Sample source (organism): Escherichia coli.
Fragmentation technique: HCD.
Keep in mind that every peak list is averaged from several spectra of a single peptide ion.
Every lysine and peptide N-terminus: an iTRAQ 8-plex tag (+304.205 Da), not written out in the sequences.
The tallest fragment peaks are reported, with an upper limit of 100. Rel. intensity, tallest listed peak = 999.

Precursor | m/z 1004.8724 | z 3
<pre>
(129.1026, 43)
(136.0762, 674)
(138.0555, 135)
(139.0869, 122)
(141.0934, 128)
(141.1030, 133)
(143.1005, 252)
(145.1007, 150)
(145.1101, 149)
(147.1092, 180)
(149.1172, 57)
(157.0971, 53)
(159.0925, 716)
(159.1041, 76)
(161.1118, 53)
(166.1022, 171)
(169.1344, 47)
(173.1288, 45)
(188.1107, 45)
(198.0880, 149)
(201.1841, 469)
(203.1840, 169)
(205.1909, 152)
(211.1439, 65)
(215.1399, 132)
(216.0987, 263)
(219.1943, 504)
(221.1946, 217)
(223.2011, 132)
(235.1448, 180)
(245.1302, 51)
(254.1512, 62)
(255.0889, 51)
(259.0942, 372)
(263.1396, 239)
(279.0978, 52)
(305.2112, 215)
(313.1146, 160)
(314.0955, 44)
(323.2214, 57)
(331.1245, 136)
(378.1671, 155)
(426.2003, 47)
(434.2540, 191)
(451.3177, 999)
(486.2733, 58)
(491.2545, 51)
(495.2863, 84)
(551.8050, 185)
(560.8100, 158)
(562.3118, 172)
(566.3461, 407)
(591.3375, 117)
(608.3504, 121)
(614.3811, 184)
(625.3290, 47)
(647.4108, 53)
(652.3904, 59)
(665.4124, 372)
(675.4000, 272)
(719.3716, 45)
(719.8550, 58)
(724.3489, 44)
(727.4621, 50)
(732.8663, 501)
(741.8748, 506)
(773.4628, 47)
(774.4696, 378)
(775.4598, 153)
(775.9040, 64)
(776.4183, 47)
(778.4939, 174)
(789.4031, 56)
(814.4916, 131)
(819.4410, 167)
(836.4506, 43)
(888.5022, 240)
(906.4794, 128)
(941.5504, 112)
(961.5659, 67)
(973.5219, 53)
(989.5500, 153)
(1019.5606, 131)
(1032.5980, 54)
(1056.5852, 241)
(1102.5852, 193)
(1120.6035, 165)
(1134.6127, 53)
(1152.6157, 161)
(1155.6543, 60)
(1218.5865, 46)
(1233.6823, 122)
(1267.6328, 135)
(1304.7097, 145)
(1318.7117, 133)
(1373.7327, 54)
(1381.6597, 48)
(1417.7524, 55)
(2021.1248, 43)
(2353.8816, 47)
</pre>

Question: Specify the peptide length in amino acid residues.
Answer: Its length is 20 residues.

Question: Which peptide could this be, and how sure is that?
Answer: EQLVNTYDNTLVYVDYIVDK (99%)

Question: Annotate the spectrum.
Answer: 136.0762 -> immonium Y; 305.2112 -> whole tag; 313.1146 -> internal DNT-H2O; 331.1245 -> internal DNT; 378.1671 -> internal YVD; 434.2540 -> b1; 451.3177 -> y1; 491.2545 -> internal VDYI; 562.3118 -> b2; 566.3461 -> y2; 647.4108 -> a3; 665.4124 -> y3; 675.4000 -> b3; 774.4696 -> b4; 775.4598 -> b4 13C; 778.4939 -> y4; 888.5022 -> b5; 941.5504 -> y5; 961.5659 -> a6; 989.5500 -> b6; 1056.5852 -> y6; 1134.6127 -> b7-H2O; 1152.6157 -> b7; 1155.6543 -> y7; 1267.6328 -> b8; 1318.7117 -> y8; 1381.6597 -> b9

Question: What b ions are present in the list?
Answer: b1, b2, b3, b4, b5, b6, b7, b8 and b9.

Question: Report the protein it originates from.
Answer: Phosphoethanolamine transferase EptA (eptA, P30845), residues 415 to 434.

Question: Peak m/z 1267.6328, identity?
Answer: m/z 1267.6328 is due to b8, that is, the first 8 residues (EQLVNTYD), charge 1+.

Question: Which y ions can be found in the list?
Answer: y1, y2, y3, y4, y5, y6, y7 and y8.